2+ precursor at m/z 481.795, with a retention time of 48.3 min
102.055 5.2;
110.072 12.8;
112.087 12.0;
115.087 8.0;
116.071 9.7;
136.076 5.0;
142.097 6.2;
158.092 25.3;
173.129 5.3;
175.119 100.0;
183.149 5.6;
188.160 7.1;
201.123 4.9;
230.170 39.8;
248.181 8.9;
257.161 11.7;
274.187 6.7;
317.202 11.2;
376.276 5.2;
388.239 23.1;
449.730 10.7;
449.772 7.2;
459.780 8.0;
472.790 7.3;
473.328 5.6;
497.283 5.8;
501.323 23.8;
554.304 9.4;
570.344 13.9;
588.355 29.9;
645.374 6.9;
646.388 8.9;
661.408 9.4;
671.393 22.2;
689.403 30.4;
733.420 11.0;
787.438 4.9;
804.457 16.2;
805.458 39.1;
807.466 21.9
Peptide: [TMT6plex]-SALSTVR
How sure: 0.50
Runners-up: [TMT6plex]-SAISTVR (confidence 0.50)
Mass alone cannot separate the I and L versions.
Assigned peaks (top candidate): imm(R-NH3) at 112.087, y_1-NH3 at 158.092, int LS-CO at 173.129, y_1 at 175.119, int LS at 201.123, intact tag at 230.170, y_2-NH3 at 257.161, y_2 at 274.187, b_1 at 317.202, b_2 at 388.239, prec-H2O++ at 472.790, a_3 at 473.328, b_3 at 501.323, b_4-H2O at 570.344, b_4 at 588.355, y_6 at 646.388, a_5 at 661.408, b_5-H2O at 671.393, b_5 at 689.403

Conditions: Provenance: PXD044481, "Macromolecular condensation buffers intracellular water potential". The sample was sourced from Mus musculus. Experimental condition: material: primary lung fibroblasts; tmt channels: control, hypoosmotic, hyperosmotic, low temperature, high temperature (duplicates) mixed in one run. The sample was digested using trypsin. Fragment spectra were generated by HCD and measured on Q Exactive.